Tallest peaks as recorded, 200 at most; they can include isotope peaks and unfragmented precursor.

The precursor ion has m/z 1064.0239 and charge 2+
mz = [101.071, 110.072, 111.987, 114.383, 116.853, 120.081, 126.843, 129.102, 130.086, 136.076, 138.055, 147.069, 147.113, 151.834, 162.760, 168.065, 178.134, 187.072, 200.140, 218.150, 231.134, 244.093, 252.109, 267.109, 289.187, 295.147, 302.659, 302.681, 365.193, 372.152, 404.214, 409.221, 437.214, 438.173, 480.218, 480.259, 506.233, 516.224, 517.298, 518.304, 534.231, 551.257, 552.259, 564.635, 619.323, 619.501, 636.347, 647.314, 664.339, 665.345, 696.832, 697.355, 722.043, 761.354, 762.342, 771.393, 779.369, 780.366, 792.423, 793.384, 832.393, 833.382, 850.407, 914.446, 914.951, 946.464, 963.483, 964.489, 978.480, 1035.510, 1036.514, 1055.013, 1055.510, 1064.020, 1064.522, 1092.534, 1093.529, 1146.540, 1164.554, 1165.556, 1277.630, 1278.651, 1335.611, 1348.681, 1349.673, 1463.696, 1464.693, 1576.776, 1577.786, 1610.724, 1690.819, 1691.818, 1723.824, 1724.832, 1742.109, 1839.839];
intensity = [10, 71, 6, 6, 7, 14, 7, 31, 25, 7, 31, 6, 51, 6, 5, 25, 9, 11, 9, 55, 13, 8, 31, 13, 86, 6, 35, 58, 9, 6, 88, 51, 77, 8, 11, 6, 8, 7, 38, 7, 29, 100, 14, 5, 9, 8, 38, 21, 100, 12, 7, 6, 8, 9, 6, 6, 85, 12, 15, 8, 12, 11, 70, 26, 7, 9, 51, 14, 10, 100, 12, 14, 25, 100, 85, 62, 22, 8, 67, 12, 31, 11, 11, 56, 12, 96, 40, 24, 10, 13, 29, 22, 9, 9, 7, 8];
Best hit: LGEHNIDALEGGEQFIDAAK
Confidence: very high
Runners-up: -
PTMs: none
Elemental formula: C92H143N25O33
Precursor error: +2.5 ppm
Backbone bonds with an ion: 15 of 19
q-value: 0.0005
Order not shown by the fragments: L1-E3, G12-E13, Q14-F15
Ions assigned: 101.071: Imm-Q | 110.072: Imm-H | 120.081: Imm-F | 129.102: y1-H2O | 130.086: y1-NH3 | 147.113: y1 | 187.072: internal GE | 200.140: y2-H2O | 218.150: y2 | 244.093: internal EGG | 252.109: internal HN | 267.109: internal EH | 289.187: y3 | 365.193: internal HNI | 372.152: internal GGEQ | 404.214: y4 | 409.221: a4 | 437.214: b4 | 438.173: internal GEHN | 480.218: internal HNID | 517.298: y5 | 518.304: y5 isotope | 534.231: b5-NH3 | 551.257: b5 | 552.259: b5 isotope | 636.347: a6 | 647.314: b6-NH3 | 664.339: b6 | 665.345: b6 isotope | 761.354: b7-H2O | 762.342: b7-NH3 | 779.369: b7 | 780.366: b7 isotope | 792.423: y7 | 832.393: b8-H2O | 833.382: b8-NH3 | 850.407: b8 | 914.446: y17++ | 914.951: y17++ isotope | 946.464: b9-NH3 | 963.483: b9 | 964.489: b9 isotope | 978.480: y9 | 1035.510: y10 | 1036.514: y10 isotope | 1055.013: parent-H2O++ | 1055.510: parent-NH3++ | 1064.020: parent++ | 1064.522: parent++ isotope | 1092.534: b10 | 1093.529: b10 isotope | 1146.540: y11-H2O | 1164.554: y11 | 1165.556: y11 isotope | 1277.630: y12 | 1335.611: b13 | 1348.681: y13 | 1349.673: y13 isotope | 1576.776: y15 | 1577.786: y15 isotope | 1610.724: b15 | 1690.819: y16 | 1691.818: y16 isotope | 1723.824: b16 | 1724.832: b16 isotope

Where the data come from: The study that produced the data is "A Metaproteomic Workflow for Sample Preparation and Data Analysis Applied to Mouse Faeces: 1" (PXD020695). Sample conditions: organism: mouse gut metagenome; material: faeces. Proteins were proteolysed with trypsin. Instrument used: Q Exactive HF. Fragmentation used: HCD.